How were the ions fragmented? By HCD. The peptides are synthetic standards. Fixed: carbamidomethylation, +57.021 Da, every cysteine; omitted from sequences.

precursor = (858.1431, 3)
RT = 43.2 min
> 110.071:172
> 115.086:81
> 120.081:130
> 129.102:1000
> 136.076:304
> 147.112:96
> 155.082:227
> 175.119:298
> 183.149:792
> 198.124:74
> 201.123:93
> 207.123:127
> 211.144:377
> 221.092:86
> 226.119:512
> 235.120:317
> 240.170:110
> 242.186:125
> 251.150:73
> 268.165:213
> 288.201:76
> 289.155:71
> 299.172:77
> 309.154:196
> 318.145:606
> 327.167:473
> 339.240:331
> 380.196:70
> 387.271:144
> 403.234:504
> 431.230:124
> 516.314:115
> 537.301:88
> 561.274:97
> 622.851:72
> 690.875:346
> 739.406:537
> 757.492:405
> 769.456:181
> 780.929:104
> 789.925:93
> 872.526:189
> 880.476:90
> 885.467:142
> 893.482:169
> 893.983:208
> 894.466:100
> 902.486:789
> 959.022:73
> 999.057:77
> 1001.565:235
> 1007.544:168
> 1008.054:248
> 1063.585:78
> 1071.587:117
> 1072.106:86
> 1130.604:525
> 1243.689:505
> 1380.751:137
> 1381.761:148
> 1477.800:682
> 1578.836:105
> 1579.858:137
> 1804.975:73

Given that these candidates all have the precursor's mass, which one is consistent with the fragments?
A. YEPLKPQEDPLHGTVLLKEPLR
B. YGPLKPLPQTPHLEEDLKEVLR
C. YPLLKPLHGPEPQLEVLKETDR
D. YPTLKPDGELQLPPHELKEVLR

B. Matched b and y ions per candidate: 2 for A, 23 for B, 1 for C and 5 for D.

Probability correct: 0.99
Peak assignments:
int. PL-28	183.149
y15^2	902.486
y12	1477.800
b3	318.145
y12^2	739.406
y9	1130.604
int. PQ	226.119
y10	1243.689
a4	403.234
int. PQT	327.167
y6	757.492
int. PL	211.144
y11^2	690.875
int. PLK	339.240
int. PH	235.120
Y immonium	136.076
y1	175.119
y17^2 isotope	1008.054
y8	1001.565
int. GP	155.082
int. GPL	268.165
y15-17^2	893.983
int. PQT-18	309.154
y7	872.526
b7	769.456
H immonium	110.071
y15-18^2	893.482
y17^2	1007.544
y11 isotope	1381.761
y3	387.271
y11	1380.751
int. PH-28	207.123
int. LK	242.186
b4	431.230
y18^2	1071.587
y4	516.314
y13	1578.836
y13-18^2	780.929
int. PQTPH	561.274
y13^2	789.925
int. PLPQT	537.301
b2	221.092
y2	288.201
int. PQ-28	198.124
y16^2	959.022
int. HL	251.150
int. HLE	380.196